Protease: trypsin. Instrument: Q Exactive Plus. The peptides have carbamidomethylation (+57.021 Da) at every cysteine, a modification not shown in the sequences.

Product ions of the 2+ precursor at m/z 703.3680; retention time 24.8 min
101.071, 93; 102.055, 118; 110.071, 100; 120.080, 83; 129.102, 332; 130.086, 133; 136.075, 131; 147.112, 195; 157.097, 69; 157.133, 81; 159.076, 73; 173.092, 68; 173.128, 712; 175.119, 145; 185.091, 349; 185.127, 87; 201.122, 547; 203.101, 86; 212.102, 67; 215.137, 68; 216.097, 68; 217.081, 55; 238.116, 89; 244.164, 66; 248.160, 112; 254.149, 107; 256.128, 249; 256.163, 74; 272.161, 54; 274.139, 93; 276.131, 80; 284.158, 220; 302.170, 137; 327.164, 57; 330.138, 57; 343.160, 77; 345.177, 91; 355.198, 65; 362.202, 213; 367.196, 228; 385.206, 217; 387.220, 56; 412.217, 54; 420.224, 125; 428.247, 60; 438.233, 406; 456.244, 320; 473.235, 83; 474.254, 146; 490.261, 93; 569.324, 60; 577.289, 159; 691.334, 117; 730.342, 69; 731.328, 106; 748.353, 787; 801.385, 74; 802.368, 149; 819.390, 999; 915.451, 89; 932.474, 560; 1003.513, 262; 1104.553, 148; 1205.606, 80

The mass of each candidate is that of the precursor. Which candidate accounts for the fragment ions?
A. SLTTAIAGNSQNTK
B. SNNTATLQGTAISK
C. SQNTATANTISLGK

SLTTAIAGNSQNTK (A). Matches among the b and y ions: 15 for A, 1 for B and 3 for C.

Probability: 99%
Fragment annotation:
819.390: y8
748.353: y7
173.128: a2
932.474: y9
201.122: b2
185.091: internal TT-H2O
129.102: y1-H2O
456.244: b5-H2O
1003.513: y10
256.128: internal TTA-H2O
284.158: b3-H2O
385.206: b4-H2O
362.202: y3
147.112: y1
577.289: y5
802.368: y8-NH3
1104.553: y11
474.254: b5
302.170: b3
130.086: y1-NH3
691.334: y6
248.160: y2
731.328: y7-NH3
274.139: internal TTA
101.071: immonium Q
490.261: y4
345.177: y3-NH3
915.451: y9-NH3
185.127: internal AI
203.101: internal TT
473.235: y4-NH3
157.133: internal AI-CO
1205.606: y12
256.163: internal AIA
801.385: y8-H2O
730.342: y7-H2O
173.092: internal TA
215.137: internal LT
216.097: internal SQ
569.324: b6-H2O
330.138: internal NSQ
387.220: internal LTTA